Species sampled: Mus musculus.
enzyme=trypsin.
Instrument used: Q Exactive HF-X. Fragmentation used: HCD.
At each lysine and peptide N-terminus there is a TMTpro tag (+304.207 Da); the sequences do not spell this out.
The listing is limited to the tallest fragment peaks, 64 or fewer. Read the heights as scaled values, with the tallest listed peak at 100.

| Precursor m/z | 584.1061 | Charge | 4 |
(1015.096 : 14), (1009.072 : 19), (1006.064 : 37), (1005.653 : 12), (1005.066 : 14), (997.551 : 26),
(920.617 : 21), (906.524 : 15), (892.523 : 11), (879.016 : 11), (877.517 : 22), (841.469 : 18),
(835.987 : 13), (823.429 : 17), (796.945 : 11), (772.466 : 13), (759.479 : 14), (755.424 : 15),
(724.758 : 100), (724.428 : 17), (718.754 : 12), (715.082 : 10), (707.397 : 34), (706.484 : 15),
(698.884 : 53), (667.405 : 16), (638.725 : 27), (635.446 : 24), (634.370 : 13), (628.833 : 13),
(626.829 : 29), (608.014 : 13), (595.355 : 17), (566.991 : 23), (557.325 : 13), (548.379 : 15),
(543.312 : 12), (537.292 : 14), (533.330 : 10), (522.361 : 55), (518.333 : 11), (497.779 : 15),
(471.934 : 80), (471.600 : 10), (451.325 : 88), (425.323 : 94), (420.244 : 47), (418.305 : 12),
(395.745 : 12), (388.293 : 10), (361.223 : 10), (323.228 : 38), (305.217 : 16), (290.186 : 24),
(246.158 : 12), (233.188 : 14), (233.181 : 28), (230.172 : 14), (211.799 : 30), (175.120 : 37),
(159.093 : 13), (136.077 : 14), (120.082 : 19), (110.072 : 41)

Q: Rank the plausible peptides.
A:
#1 DITRPSRPADLTALAK - 99%

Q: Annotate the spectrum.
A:
451.325 y1
471.934 b10³⁺
522.361 y2
698.884 b10-NH3²⁺
420.244 b1
707.397 b10²⁺
638.725 y15³⁺
635.446 y3
566.991 b13³⁺
920.617 y6
841.469 b13-NH3²⁺
305.217 whole tag
906.524 b14²⁺
706.484 y4
755.424 b11-NH3²⁺
557.325 b7-NH3²⁺
772.466 y12²⁺
395.745 b4²⁺
543.312 b12³⁺
892.523 y14-NH3²⁺
533.330 b2

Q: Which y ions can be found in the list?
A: y1, y2, y3, y4, y6, y12 and y15.